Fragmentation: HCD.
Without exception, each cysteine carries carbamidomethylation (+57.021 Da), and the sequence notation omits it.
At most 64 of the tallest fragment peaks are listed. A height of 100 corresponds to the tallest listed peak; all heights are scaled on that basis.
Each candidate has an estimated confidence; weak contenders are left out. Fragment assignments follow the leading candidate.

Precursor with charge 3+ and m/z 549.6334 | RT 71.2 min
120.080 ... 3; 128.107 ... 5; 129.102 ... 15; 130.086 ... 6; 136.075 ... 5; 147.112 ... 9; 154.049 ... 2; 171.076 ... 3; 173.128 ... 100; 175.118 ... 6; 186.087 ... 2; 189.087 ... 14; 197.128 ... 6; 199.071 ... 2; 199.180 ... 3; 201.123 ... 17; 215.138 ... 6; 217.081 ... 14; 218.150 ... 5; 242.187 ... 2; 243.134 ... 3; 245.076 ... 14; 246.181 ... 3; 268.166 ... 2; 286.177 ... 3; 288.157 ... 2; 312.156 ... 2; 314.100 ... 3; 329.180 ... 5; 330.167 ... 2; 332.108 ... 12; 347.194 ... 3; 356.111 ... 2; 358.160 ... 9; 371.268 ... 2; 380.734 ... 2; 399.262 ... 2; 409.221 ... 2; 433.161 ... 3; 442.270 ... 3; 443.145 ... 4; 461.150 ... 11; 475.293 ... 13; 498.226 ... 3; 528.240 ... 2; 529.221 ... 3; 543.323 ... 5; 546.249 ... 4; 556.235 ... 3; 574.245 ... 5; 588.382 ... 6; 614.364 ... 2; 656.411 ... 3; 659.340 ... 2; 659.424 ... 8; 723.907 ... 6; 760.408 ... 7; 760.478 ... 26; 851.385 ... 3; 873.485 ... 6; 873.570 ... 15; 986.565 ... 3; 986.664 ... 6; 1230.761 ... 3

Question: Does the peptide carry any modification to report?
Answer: Negative.

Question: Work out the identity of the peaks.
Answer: 147.112 y1, 218.150 y2, 347.194 y3, 475.293 y4, 588.382 y5, 380.734 y7(2+), 201.123 b2, 288.157 b3, 129.102 y1-H2O, 130.086 y1-NH3, 329.180 y3-H2O, 330.167 y3-NH3, 286.177 y5-NH3(2+), 173.128 a2, 314.100 int SED-H2O, 332.108 int SED, 358.160 int DEL, 399.262 int LITA, 442.270 int AIKE, 461.150 int SEDE

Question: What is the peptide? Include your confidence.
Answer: SISEDELITAIKEAK
ID confidence: 99%

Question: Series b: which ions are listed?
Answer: b2 and b3.

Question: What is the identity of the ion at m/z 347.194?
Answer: m/z 347.194 = y3; the last 3 residues (EAK), charge 1+.

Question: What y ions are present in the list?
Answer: y1, y2, y3, y4, y5 and y7.

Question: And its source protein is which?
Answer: Reticulon-1 (RTN1, Q16799), residues 350 to 364.